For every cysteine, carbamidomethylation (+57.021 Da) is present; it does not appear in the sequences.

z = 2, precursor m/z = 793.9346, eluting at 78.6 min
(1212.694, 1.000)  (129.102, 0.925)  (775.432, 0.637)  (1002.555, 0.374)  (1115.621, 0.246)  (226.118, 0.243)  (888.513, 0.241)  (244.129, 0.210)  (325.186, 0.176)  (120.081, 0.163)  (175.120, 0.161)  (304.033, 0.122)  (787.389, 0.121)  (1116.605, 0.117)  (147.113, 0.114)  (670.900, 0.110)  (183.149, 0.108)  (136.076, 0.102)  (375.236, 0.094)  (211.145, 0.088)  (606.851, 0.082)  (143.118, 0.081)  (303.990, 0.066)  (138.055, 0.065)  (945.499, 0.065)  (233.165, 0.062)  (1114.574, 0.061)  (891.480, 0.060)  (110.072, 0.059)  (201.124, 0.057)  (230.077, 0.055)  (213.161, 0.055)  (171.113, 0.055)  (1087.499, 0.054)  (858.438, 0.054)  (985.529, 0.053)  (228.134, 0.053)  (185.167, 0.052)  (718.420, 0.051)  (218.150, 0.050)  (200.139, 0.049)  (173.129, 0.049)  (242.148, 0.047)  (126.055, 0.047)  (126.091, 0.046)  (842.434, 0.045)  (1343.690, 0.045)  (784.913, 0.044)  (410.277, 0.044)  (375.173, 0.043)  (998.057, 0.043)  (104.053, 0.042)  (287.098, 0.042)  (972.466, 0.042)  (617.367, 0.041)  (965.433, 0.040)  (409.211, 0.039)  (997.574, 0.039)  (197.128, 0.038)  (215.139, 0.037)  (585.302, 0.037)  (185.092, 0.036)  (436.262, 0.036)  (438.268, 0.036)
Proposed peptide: MDKPLNIGTIETVR (99%)
Modifications: none | Formula: C68H119N19O22S | Calculated monoisotopic mass: 1585.8498 Da | Precursor error: +3.1 ppm | Explained intensity: 56% | Cleavages seen: 10 of 13 | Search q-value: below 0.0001 | Residues the ladder does not order: M1-D2, I10-E11, T12-V13
Annotation: 175.12 = y(1)+, 375.24 = y(3)+, 617.37 = y(5)+, 718.42 = y(6)+, 775.43 = y(7)+, 888.51 = y(8)+, 1002.56 = y(9)+, 1115.62 = y(10)+, 1212.69 = y(11)+, 606.85 = y(11)++, 670.90 = y(12)++, 375.17 = b(3)+, 585.30 = b(5)+, 985.53 = y(9)-NH3+, 784.91 = precursor-H2O++, 143.12 = int IG-CO, 171.11 = int IG, 173.13 = int TV-CO, 183.15 = int PL-CO, 197.13 = int TI-H2O, 200.14 = int LN-CO, 201.12 = int TV, 211.15 = int PL, 215.14 = int TI, 228.13 = int LN, 244.13 = int DK, 325.19 = int PLN, 104.05 = imm. M

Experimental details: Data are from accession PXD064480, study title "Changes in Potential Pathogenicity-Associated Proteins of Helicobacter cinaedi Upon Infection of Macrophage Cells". The sample was prepared from Helicobacter cinaedi CCUG 18818 = ATCC BAA-847. Recorded for this sample: strain: ATCC BAA-847. Peptides were generated by digestion with trypsin. Instrument = Q Exactive HF.